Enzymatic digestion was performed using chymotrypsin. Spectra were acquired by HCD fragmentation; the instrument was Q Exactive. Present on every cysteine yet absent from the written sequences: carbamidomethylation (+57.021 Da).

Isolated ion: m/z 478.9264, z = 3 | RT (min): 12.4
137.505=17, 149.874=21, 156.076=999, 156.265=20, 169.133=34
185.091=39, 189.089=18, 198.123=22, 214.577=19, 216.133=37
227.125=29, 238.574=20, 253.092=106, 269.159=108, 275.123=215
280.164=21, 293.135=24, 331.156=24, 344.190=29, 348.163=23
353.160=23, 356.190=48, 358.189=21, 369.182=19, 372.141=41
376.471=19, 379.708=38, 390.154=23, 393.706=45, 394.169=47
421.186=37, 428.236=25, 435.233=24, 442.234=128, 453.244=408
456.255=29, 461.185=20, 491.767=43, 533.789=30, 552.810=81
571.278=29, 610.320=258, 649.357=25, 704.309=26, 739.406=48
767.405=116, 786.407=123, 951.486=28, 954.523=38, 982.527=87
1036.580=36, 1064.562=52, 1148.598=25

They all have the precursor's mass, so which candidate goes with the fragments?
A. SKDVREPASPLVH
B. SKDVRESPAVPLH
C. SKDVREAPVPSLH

C
Ion types: b and y; matched: 7 for A, 7 for B and 16 for C.

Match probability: 0.99
Annotation:
156.08: y1+
185.09: PS internal
198.12: b2-H2O+
216.13: b2+
227.13: y4++
269.16: y2+
331.16: b3+
356.19: y3+
358.19: b6++
393.71: b7++
435.23: y4-H2O+
442.23: b8++
453.24: y4+
456.26: VREA internal
491.77: b9++
552.81: y10++
610.32: y11++
649.36: y6+
786.41: b7+
982.53: b9+
1148.60: b11-H2O+